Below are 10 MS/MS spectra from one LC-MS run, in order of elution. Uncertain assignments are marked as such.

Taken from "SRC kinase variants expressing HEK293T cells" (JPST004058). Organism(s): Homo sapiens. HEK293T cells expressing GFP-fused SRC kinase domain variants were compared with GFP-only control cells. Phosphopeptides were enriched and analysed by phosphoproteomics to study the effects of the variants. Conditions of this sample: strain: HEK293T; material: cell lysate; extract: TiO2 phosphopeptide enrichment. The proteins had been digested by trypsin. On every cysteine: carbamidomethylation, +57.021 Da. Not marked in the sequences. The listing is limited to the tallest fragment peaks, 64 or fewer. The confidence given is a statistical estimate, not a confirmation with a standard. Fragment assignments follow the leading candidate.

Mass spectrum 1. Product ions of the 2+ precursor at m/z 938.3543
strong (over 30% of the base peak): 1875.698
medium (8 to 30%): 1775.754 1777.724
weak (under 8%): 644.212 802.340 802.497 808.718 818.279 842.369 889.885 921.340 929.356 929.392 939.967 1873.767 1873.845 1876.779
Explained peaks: 644.21 [y5] | 818.28 [y7] | 842.37 [b9] | 802.34 [b16++] | 929.36 [parent-H2O++]
Call: GGHSSVSTESESSSFHS[Phospho]S [toss-up]; or GGHSSVSTESESSSFHSS[Phospho] [long shot]; or GGHSSVSTESESSS[Phospho]FHSS [long shot]
Too few site-determining ions to place the modification firmly.

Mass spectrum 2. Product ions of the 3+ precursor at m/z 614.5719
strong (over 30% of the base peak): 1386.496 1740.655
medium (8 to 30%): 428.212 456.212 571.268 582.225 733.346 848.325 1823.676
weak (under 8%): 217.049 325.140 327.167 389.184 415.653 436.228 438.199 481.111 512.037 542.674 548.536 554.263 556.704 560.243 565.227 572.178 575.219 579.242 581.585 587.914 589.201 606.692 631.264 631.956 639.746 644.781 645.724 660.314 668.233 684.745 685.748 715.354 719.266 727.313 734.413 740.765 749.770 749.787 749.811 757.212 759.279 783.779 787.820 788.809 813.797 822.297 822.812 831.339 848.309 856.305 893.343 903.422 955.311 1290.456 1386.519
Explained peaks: 719.27 [y5] | 848.31 [y6] | 1386.50 [y10] | 822.30 [y13++] | 548.54 [y13+++] | 1740.66 [y14] | 327.17 [b4] | 456.21 [b5] | 415.65 [y6-H2O++] | 684.75 [y10-H2O++] | 749.77 [y11-NH3++] | 813.80 [y13-NH3++] | 438.20 [b5-H2O] | 733.35 [b8-H2O] | 428.21 [a5] | 668.23 [PPTY[Phospho]E internal]
Call: TPGAEPPTY[Phospho]ECSHCR [very likely]
Calculated monoisotopic mass: 1840.6910 Da
Bond coverage: 6 of 14

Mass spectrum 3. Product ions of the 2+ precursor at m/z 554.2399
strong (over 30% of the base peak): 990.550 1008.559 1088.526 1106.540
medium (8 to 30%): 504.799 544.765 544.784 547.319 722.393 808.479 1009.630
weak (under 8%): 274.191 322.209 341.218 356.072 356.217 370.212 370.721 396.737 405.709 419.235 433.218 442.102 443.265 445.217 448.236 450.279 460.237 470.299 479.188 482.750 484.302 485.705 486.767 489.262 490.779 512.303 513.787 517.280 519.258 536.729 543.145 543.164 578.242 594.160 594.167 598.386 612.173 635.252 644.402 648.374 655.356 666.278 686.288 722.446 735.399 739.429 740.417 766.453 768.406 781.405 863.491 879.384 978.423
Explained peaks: 547.32 [y5] | 648.37 [y6] | 735.40 [y7] | 978.42 [y8] | 443.27 [y4-NH3] | 442.10 [b3-H2O] | 543.15 [b4-H2O]
Call: EY[Phospho]STSIATR [very likely]
Calculated monoisotopic mass: 1106.4645 Da
Bond coverage: 4 of 8

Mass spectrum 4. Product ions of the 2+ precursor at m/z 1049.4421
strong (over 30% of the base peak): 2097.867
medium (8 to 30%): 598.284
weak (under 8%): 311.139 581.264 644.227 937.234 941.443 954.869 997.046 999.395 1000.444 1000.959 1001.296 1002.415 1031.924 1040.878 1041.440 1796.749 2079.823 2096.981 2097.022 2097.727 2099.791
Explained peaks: 1796.75 [y18] | 598.28 [b6] | 954.87 [y19-NH3++] | 581.26 [b6-NH3] | 1000.44 [parent-H3PO4++] | 2097.87 [parent]
Call: TAEPAQPSSASGSGNS[Phospho]DDAIR [long shot]; or TAEPAQPSSASGS[Phospho]GNSDDAIR [long shot]; or TAEPAQPSSAS[Phospho]GSGNSDDAIR [long shot]; or TAEPAQPSS[Phospho]ASGSGNSDDAIR [long shot]
Too few site-determining ions to place the modification firmly.

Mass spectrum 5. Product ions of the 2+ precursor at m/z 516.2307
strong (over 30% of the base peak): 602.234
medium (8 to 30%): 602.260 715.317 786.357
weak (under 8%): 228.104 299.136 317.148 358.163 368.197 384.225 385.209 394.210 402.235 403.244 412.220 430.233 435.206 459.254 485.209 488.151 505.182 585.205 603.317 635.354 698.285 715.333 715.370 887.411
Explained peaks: 505.18 [y3] | 602.23 [y4] | 715.32 [y5] | 358.16 [y5++] | 786.36 [y6] | 887.41 [y7] | 317.15 [b4] | 430.23 [b5] | 488.15 [y3-NH3] | 585.21 [y4-NH3] | 698.29 [y5-NH3] | 435.21 [y7-H2O++] | 299.14 [b4-H2O] | 412.22 [b5-H2O] | 402.24 [a5]
Call: SGTALPSY[Phospho]R [near certain]
Calculated monoisotopic mass: 1030.4485 Da
Bond coverage: 5 of 8

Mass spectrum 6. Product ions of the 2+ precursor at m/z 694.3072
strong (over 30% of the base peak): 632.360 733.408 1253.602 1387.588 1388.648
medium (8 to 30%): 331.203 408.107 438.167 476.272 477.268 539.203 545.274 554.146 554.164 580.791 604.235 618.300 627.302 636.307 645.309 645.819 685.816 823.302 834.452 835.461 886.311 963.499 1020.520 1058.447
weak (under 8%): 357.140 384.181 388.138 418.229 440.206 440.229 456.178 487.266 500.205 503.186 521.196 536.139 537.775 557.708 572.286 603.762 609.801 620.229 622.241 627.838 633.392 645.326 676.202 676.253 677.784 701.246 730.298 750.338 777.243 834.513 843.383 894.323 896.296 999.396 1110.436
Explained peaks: 476.27 [y4] | 632.36 [y6] | 733.41 [y7] | 834.45 [y8] | 963.50 [y9] | 1020.52 [y10] | 554.15 [b5] | 545.27 [y11-H3PO4++] | 580.79 [y12-H3PO4++] | 536.14 [b5-H2O] | 894.32 [b9-H2O] | 645.31 [parent-H3PO4++] | 1387.59 [parent] | 835.46 [y8 iso1]
Call: EAS[Phospho]GETTGVDITK [near certain]
Calculated monoisotopic mass: 1386.5916 Da
Bond coverage: 6 of 12

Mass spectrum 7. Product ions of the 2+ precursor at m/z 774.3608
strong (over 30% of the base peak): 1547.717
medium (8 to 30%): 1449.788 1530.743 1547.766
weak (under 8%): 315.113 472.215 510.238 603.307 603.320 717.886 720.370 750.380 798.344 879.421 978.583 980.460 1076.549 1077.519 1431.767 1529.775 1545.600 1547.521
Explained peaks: 750.38 [y6] | 879.42 [y7] | 980.46 [y8] | 1077.52 [y9] | 603.31 [y10++] | 798.34 [b6] | 315.11 [a2] | 1547.72 [parent]
Call: Y[Phospho]VKPTEPVTDYR [very likely]
Calculated monoisotopic mass: 1546.7069 Da
Bond coverage: 5 of 11

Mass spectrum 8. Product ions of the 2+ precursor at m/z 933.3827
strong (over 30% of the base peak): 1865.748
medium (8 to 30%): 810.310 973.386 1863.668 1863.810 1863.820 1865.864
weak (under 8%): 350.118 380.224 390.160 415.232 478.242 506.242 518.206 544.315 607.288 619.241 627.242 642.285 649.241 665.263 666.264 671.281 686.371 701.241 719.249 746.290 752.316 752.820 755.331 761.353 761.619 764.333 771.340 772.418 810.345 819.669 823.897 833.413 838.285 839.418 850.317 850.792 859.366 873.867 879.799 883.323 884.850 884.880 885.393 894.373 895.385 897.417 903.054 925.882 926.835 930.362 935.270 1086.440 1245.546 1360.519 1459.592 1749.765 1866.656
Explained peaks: 642.29 [y5] | 771.34 [y6] | 973.39 [y8] | 1360.52 [y11] | 1459.59 [y12] | 810.31 [y13++] | 506.24 [b4] | 764.33 [b6] | 544.32 [y5-H3PO4] | 1865.75 [parent]
Call: VFCVEEEDSES[Phospho]SLQK [toss-up]; or VFCVEEEDSESS[Phospho]LQK [toss-up]
Too few site-determining ions to place the modification firmly.

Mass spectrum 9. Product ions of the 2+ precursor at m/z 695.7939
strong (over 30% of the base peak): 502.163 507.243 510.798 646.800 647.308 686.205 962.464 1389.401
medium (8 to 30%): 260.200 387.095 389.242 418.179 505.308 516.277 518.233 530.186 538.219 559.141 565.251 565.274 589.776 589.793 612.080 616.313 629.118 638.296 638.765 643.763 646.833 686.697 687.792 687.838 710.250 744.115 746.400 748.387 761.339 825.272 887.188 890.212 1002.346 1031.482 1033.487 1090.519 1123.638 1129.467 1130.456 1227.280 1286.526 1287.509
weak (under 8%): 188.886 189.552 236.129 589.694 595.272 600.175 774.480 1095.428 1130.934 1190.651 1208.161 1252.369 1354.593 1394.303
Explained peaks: 389.24 [y3] | 746.40 [y6] | 962.46 [y8] | 1129.47 [y9] | 638.77 [y10++] | 1002.35 [b8] | 1031.48 [y9-H3PO4] | 589.78 [y10-H3PO4++] | 418.18 [b4-H3PO4] | 646.80 [parent-H3PO4++]
Call: NFS[Phospho]SEIEDLEK [very likely]
Calculated monoisotopic mass: 1389.5701 Da
Bond coverage: 5 of 10

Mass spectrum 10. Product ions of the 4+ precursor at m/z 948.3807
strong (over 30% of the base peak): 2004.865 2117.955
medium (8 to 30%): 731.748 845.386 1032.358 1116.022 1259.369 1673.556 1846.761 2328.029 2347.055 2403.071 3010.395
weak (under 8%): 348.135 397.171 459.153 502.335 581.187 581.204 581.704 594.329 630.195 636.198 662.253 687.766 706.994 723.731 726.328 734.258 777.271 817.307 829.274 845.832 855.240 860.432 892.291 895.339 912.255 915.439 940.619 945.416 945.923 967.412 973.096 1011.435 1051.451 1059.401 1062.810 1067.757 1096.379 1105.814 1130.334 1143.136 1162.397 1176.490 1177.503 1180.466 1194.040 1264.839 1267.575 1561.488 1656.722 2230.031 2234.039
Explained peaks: 945.42 [y16++] | 2004.87 [y17] | 2117.96 [y18] | 1116.02 [y19++] | 2403.07 [y21] | 662.25 [b7] | 777.27 [b8] | 892.29 [b9] | 1130.33 [b11] | 1259.37 [b12] | 1673.56 [b16] | 2328.03 [y20-H2O] | 459.15 [b4-H2O] | 1032.36 [b11-H3PO4] | 945.92 [y16++ iso1]
Call: MESEGGADDS[Phospho]AEEGDLLDDDDNEDRGDDQLELIK [very likely]
Calculated monoisotopic mass: 3789.4844 Da
Bond coverage: 10 of 33